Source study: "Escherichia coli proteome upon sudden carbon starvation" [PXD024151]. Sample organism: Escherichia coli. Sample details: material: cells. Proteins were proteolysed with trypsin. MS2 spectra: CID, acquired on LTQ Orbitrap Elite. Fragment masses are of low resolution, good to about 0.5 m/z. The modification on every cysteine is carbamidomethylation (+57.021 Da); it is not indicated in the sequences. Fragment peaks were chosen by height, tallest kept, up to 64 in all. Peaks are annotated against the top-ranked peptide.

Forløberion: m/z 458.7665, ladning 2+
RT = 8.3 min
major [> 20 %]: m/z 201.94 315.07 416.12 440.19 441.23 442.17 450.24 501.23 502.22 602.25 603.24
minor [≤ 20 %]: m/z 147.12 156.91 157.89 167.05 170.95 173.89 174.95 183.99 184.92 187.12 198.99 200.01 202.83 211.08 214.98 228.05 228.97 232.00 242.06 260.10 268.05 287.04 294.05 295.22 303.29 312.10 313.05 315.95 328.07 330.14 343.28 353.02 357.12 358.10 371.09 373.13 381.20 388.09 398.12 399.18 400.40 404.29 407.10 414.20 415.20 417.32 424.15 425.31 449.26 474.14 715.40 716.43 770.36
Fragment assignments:
147.12  y1+
183.99  b2-H2O+
184.92  b2-NH3+
201.94  b2+
287.04  a3+
315.07  b3+
388.09  a4+
398.12  b4-H2O+
399.18  b4-NH3+
404.29  y3+
416.12  b4+
417.32  b4+ isotope
501.23  y4+
502.22  y4+ isotope
602.25  y5+
603.24  y5+ isotope
715.40  y6+
716.43  y6+ isotope
770.36  b7+
Ranking:
* SNITPTRK, 99%
Theoretical neutral mass: 915.5138 Da
Error: +5.1 ppm
Matched intensity: 55%
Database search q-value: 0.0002
Protein match: Acetyl-coenzyme A carboxylase carboxyl transferase subunit beta (accD, P0A9Q6)
Protein positions: 9-16
Organism: Escherichia coli
Neutral mass: 915.518 Da